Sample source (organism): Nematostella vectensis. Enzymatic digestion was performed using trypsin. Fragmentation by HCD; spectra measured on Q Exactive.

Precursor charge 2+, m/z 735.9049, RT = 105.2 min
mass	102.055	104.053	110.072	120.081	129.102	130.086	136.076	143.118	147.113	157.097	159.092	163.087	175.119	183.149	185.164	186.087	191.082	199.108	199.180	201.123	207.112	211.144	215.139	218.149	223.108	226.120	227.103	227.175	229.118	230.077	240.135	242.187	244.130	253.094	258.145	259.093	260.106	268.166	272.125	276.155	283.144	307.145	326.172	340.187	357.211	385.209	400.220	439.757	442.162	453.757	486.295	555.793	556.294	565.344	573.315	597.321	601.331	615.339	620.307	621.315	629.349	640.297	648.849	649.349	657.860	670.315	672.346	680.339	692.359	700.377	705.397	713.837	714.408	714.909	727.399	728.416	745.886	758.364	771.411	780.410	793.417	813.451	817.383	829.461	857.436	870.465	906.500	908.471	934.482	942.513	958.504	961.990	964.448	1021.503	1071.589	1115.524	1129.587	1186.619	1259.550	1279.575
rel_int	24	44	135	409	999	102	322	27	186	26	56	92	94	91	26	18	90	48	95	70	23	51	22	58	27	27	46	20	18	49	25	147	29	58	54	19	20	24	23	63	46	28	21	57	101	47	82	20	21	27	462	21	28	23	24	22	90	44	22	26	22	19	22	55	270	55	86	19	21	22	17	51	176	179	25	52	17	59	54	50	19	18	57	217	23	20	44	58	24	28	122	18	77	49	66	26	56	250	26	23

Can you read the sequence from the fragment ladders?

In neutral form, the 2+ precursor at m/z 735.9049 has a mass of 1469.795 Da.

The y series goes from the C-terminus, and its starting value is water plus a proton (19.018):
y1 147.113: +128.095 = K
y2 276.155: +129.042 = E
y4 486.295: +210.140 = tentatively L/I + P, order unknown
y5 615.339: +129.044 = E
y6 728.416: +113.077 = L/I
y7 829.461: +101.045 = T
y8 958.504: +129.043 = E
y9 1071.589: +113.085 = L/I
y10 1186.619: +115.030 = D
Difference between MH+ and the last y ion: 284.18 = tentatively K + R, order unknown

b ladder, starting at 1.007 for a proton, read from the N-terminus:
b ion 157.097: +156.090 = tentatively R, or G + V, order unknown
b ion 400.220: +243.123 = tentatively D + K, or R + S, order unknown

From b 157.097, y 1186.619 and the neutral mass: 128.09 = K

Result: [156.090 Da]KDLETLE[210.140 Da]EK, incomplete where a mass is shown. Mass does not tell L from I, so L stands for either.

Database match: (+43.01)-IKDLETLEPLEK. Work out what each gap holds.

The gap of 156.090 is (+43.01)-I, calculated 156.090.
The gap of 210.140 is PL, calculated 210.137.
Whole peptide: calculated 1469.798 Da, measured 1469.795.

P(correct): 0.90
Ions assigned:
y1: 147.113
y2: 276.155
y4: 486.295
y5: 615.339
y6: 728.416
y7: 829.461
y8: 958.504
y9: 1071.589
y10: 1186.619
y11^2: 657.860
b1: 157.097
b3: 400.220
y1-NH3: 130.086
y2-H2O: 258.145
y5-H2O: 597.321
y11-H2O^2: 648.849
y11-NH3^2: 649.349
b2-NH3: 268.166
a1: 129.102
precursor-NH3^2: 727.399
internal PL-CO: 183.149
internal EP-CO: 199.108
internal DL-CO: 201.123
internal PL: 211.144
internal TL: 215.139
internal EP: 227.103
internal DL: 229.118
internal KD: 244.130
internal LEP: 340.187
internal KDL: 357.211
imm E: 102.055